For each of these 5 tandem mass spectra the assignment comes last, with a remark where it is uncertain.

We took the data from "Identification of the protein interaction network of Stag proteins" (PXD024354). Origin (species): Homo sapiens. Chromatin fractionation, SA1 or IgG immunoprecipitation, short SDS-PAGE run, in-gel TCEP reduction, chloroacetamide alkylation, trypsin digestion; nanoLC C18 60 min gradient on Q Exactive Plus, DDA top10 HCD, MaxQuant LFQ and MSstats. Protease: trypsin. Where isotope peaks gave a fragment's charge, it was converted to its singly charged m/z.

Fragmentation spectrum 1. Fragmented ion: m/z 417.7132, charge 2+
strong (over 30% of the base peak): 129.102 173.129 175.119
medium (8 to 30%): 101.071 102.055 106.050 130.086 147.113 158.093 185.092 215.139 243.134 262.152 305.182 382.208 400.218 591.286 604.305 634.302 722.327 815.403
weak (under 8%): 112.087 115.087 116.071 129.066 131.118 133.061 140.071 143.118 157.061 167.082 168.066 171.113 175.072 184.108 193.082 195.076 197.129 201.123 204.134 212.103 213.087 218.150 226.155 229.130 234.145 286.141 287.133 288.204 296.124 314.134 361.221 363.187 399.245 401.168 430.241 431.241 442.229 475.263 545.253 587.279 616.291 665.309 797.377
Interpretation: not identified
Measured neutral mass: 833.412 Da

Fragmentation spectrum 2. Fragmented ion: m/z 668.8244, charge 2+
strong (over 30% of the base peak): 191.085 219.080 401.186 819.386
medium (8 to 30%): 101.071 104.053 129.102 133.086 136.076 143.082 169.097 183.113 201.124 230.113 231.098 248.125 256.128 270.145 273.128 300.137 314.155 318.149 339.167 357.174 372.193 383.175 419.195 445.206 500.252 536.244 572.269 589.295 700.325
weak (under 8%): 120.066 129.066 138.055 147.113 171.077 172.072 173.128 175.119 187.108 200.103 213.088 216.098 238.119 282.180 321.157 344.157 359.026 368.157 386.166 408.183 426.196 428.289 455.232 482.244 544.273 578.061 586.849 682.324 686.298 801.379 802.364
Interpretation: TVM[+15.9949]GIASGQEEAK (55%)
Measured neutral mass: 1335.634 Da
Annotation: 147.113: y1 +K | 819.386: y8 | 201.124: b2 +TV | 589.295: b6 | 129.102: y1-18 | 801.379: y8-18 | 802.364: y8-17 | 401.186: y8-18^2 | 183.113: b2-18 | 500.252: b5-18 | 173.128: a2 | 216.098: int(ASG) | 318.149: int(M[+15.9949]GI) | 344.157: int(ASGQ) | 101.071: imm Q | 104.053: imm M

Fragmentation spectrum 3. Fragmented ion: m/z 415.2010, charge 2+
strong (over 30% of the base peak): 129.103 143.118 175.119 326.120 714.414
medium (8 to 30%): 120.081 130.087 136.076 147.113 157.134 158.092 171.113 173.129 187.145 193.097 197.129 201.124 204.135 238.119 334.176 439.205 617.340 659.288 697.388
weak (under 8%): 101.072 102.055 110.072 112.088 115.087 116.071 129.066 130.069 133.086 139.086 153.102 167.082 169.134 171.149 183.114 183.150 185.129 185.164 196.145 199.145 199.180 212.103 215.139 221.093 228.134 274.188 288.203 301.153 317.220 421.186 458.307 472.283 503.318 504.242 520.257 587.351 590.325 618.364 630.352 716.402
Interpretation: no confident match
Measured neutral mass: 828.387 Da

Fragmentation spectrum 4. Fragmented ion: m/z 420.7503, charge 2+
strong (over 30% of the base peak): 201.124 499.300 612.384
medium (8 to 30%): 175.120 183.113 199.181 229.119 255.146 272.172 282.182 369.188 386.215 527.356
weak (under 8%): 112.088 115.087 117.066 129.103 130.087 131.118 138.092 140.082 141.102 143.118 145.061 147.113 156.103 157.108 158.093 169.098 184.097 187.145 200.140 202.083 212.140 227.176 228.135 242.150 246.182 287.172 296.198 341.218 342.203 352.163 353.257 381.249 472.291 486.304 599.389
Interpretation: DLILNPR (85%)
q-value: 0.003
Measured neutral mass: 839.486 Da
Annotation: 175.120: y1 +R | 272.172: y2 +P | 386.215: y3 +N | 499.300: y4 +L | 612.384: y5 +I | 229.119: b2 +DL | 342.203: b3 +I | 157.108: y1-18 | 158.093: y1-17 | 255.146: y2-17 | 369.188: y3-17 | 201.124: a2 | 199.181: int(LI-28) | 200.140: int(LN-28) | 227.176: int(LI) | 228.135: int(LN) | 341.218: int(ILN) | 112.088: imm R-17

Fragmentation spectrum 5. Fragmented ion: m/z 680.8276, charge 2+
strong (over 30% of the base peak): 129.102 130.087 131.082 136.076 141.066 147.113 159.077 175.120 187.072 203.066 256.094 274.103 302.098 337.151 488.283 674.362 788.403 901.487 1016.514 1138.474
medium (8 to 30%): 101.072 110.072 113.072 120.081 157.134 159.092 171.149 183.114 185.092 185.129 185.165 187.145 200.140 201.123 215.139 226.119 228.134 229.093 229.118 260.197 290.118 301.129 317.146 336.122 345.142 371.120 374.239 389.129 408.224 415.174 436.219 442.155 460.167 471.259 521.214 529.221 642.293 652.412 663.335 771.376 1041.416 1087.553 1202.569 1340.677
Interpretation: no peptide assigned
Measured neutral mass: 1359.641 Da